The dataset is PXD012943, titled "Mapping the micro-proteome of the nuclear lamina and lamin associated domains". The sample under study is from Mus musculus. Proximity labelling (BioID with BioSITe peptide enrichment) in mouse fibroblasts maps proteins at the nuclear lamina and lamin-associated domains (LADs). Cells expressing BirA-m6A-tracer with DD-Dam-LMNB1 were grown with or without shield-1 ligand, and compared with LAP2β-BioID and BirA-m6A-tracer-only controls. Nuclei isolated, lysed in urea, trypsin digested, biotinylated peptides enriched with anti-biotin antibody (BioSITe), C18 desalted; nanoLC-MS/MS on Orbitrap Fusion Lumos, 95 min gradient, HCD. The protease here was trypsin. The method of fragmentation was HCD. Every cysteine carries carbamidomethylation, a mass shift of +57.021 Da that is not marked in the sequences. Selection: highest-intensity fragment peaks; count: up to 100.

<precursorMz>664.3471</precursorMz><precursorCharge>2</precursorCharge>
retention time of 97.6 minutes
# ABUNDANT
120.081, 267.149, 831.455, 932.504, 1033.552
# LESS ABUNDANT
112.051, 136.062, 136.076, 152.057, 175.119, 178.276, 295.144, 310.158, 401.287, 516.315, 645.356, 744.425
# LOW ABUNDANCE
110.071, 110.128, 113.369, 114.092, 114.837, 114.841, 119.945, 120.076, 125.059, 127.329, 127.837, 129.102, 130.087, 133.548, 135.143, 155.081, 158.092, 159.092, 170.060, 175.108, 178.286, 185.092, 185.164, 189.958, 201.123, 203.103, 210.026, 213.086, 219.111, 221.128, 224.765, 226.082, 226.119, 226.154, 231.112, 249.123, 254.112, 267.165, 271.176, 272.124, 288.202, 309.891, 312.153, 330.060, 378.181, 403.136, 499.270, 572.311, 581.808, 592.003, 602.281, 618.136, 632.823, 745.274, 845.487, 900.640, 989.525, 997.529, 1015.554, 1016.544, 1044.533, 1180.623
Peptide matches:
  FFTTSVEDLLR (prob. 0.99)
Mods: none
Calculated mass: 1326.6820 Da
Intensity explained: 65%
Bonds covered: 10 of 10
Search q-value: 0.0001
Protein: Nesprin-2 (Syne2, Q6ZWQ0)
Protein's organism: Mus musculus
Order not fixed by the main ion series: none
Peak assignments: 120.081 is imm(F), 158.092 is y1-NH3, 175.108 is internal-TT-CO, 175.119 is y1, 185.092 is internal-TT-H2O, 203.103 is internal-TT, 221.128 is internal-FT-CO, 231.112 is internal-FT-H2O, 249.123 is internal-FT, 267.149 is a2, 271.176 is y2-NH3, 288.202 is y2, 295.144 is b2, 378.181 is b3-H2O, 401.287 is y3, 516.315 is y4, 581.808 is y10-H2O++, 645.356 is y5, 744.425 is y6, 831.455 is y7, 932.504 is y8, 1033.552 is y9, 1180.623 is y10